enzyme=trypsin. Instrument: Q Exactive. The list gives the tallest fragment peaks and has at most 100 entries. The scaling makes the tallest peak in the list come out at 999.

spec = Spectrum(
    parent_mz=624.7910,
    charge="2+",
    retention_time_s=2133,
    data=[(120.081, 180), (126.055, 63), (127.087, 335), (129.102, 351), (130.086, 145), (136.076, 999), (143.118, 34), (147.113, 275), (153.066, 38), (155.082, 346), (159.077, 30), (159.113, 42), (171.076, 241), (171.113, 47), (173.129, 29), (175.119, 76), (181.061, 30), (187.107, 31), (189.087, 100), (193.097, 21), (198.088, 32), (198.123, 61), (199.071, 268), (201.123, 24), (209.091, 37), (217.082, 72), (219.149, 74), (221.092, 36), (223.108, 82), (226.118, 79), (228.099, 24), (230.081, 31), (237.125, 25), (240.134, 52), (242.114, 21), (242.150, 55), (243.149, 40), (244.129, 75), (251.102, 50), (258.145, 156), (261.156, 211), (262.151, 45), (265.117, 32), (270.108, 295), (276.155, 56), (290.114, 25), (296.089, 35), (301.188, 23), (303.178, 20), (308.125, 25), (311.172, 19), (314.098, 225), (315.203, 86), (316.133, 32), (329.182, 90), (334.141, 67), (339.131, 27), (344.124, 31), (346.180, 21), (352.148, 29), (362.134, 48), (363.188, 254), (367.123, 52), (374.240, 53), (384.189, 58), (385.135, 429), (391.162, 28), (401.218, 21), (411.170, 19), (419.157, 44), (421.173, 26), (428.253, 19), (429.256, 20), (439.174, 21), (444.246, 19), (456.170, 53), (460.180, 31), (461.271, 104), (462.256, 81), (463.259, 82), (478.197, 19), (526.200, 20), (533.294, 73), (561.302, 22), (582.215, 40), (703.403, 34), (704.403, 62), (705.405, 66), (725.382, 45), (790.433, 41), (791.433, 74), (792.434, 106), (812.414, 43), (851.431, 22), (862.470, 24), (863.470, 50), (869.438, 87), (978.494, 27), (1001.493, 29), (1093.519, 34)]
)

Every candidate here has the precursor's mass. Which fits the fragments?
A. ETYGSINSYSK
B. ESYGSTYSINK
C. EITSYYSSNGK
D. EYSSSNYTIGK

Which one? B, ESYGSTYSINK. Count of matched b and y ions: 1 for A, 8 for B, 1 for C and 2 for D.

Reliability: confident, 99%
Explained peaks:
- immonium Y, 136.076
- y_1-H2O, 129.102
- y_1, 147.113
- b_2-H2O, 199.071
- y_2, 261.156
- y_1-NH3, 130.086
- y_4, 461.271
- a_2, 189.087
- y_8, 869.438
- y_2-NH3, 244.129
- b_2, 217.082
- y_3, 374.240
- b_3-H2O, 362.134
- y_6, 725.382
- b_4-H2O, 419.157
- y_7, 812.414
- a_3, 352.148
- internal-SYG-H2O, 290.114
- internal-SYG, 308.125
- y_8-H2O, 851.431
- y_4-NH3, 444.246